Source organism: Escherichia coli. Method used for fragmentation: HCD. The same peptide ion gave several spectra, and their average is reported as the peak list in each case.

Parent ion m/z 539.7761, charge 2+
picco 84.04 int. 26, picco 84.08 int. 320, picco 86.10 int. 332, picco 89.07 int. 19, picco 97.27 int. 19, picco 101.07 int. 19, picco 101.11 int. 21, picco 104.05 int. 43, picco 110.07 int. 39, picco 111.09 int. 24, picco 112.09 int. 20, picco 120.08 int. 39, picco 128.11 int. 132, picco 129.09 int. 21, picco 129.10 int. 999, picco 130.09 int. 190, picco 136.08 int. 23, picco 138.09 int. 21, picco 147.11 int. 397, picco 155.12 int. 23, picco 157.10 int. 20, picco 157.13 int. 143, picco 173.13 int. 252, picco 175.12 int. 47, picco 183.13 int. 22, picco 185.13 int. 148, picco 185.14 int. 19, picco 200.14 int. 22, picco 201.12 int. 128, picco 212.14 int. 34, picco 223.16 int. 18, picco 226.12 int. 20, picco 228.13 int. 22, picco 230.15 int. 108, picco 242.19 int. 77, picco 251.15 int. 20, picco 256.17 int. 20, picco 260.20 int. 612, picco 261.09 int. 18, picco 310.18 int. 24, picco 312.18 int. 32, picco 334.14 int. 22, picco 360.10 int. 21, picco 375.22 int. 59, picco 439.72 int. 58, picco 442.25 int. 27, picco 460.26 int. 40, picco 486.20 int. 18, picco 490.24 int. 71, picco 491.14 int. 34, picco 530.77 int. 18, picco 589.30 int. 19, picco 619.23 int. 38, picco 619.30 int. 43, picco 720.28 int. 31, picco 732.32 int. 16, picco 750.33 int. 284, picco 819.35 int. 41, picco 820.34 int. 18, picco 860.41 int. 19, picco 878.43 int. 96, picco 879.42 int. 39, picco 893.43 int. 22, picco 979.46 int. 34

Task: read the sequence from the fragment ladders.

Precursor m/z 539.7761 at 2+ works out to 1077.538 Da neutral mass.

Take water plus a proton (19.018) as the start and read the y series from the C-terminus:
y1 147.11: +128.09 = K
y2 260.20: +113.09 = L/I
y3 375.22: +115.02 = D
y4 490.24: +115.02 = D
y5 619.30: +129.06 = E
y6 750.33: +131.03 = M
y7 878.43: +128.10 = K
y8 979.46: +101.03 = T
Taking the last y ion from MH+ leaves 99.08 = V

Reading the b ions from the N-terminus, with a proton (1.007) as the start:
b2 201.12: +200.11 = maybe L/I + S, or T + V; order not shown
b4 460.26: +259.14 = maybe K + M; order not shown
b5 589.30: +129.04 = E
b7 819.35: +230.05 = perhaps D + D
Delta mass, final b ion to full peptide (MH+ minus water): 241.18 = maybe K + L/I; order not shown

Sequence matched: VTKMEDDIK (theoretical mass 1077.538 Da). Note that the steps do not separate L from I.

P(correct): 0.99
What each peak is: immonium E-H2O = 84.04, immonium K-NH3 = 84.08, immonium L/I = 86.10, immonium K = 101.11, immonium M = 104.05, y1-H2O = 129.10, y1-NH3 = 130.09, y1 = 147.11, a2 = 173.13, b2 = 201.12, internal TK-H2O = 212.14, internal TK = 230.15, y2-H2O = 242.19, y2 = 260.20, internal ME = 261.09, b3-NH3 = 312.18, internal EDD = 360.10, y3 = 375.22, y7 2+ = 439.72, b4-H2O = 442.25, b4 = 460.26, y4 = 490.24, internal MEDD = 491.14, parent-H2O 2+ = 530.77, b5 = 589.30, y5 = 619.30, y6-H2O = 732.32, y6 = 750.33, b7 = 819.35, b7 iso1 = 820.34, y7-H2O = 860.41, y7 = 878.43, y7 iso1 = 879.42, y8 = 979.46